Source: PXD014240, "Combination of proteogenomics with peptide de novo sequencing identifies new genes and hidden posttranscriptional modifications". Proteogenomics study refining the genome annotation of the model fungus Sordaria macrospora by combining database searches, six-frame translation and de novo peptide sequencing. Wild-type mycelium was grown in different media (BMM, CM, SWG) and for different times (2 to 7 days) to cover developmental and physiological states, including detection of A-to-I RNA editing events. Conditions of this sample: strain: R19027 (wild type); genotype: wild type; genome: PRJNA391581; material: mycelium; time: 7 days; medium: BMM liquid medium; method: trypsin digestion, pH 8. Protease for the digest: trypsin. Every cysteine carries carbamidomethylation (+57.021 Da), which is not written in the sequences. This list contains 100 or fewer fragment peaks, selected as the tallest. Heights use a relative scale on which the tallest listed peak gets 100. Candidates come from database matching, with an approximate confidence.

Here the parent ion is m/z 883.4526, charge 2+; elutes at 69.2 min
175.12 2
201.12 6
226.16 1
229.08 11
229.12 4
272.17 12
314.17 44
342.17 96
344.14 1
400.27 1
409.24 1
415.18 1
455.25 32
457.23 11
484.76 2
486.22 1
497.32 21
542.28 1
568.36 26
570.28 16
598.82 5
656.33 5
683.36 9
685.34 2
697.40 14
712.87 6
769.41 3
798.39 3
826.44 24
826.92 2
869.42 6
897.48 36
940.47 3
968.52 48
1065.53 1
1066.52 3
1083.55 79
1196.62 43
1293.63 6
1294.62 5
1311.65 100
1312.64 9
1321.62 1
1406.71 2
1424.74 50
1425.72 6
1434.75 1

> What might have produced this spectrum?
[Acetyl]-ADIIDLDAAEEAPKPR
P(correct): 99%

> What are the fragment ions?
175.12 y1, 201.12 internal DI-CO, 226.16 internal PK, 229.08 b2, 229.12 internal DI, 272.17 y2, 314.17 a3, 342.17 b3, 344.14 internal DLD, 400.27 y3, 415.18 internal DLDA, 455.25 b4, 457.23 internal DIID, 484.76 y9^2, 497.32 y4, 542.28 y10^2, 568.36 y5, 570.28 b5, 598.82 y11^2, 656.33 y12^2, 683.36 b6, 697.40 y6, 712.87 y13^2, 769.41 y14^2, 798.39 b7, 826.44 y7, 826.92 y15^2, 869.42 b8, 897.48 y8, 940.47 b9, 968.52 y9, 1065.53 y10-H2O, 1066.52 y10-NH3, 1083.55 y10, 1196.62 y11, 1294.62 y12-NH3, 1311.65 y12, 1424.74 y13

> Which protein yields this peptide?
Uncharacterized protein (SMACR_06642, A0A8S8ZWA0), residues 2 to 17.

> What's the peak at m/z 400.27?
Identity of m/z 400.27: y3 - the last 3 residues (KPR), charge 1+.